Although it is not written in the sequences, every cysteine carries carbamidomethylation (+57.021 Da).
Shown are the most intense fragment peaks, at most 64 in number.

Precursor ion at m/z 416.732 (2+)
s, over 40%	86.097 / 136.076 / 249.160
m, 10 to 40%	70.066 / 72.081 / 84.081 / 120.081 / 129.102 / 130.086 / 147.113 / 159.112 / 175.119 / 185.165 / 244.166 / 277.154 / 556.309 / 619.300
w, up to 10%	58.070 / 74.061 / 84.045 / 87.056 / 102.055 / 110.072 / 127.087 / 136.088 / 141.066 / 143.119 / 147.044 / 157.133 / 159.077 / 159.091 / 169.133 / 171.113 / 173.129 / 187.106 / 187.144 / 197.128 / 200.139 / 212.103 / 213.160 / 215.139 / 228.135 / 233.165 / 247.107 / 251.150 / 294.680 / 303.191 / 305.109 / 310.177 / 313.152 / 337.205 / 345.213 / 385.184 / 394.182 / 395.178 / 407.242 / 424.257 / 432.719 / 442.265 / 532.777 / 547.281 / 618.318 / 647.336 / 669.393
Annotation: 70.066 [immonium P], 74.061 [immonium T], 84.081 [immonium K-NH3], 86.097 [immonium L/I], 87.056 [immonium N], 129.102 [y1-H2O], 130.086 [y1-NH3], 136.076 [immonium Y], 147.113 [y1], 200.139 [int(LN-CO)], 212.103 [int(NP)], 228.135 [int(LN)], 244.166 [y2], 249.160 [a2], 277.154 [b2], 313.152 [int(NPT)], 345.213 [y3], 424.257 [y4-H2O], 442.265 [y4], 556.309 [y5], 669.393 [y6]
Possible peptides:
- YLNPTPK [99%]
Monoisotopic mass: 831.4491 Da | Bonds covered: 6 of 6 | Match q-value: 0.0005 | Source protein: Carboxylic ester hydrolase (PSYICH_LOCUS10734, A0A9P0GHM9) | Organism: Psylliodes chrysocephalus | Observed mass: 831.449 Da | Order taken from the database: none

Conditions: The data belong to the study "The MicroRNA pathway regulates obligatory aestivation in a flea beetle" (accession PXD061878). Biological source: Psylliodes chrysocephalus. The sample: material: whole body, adult females (pool of 4). Digestion protease: trypsin. The mass spectrometer used was Q Exactive, with HCD as the fragmentation method.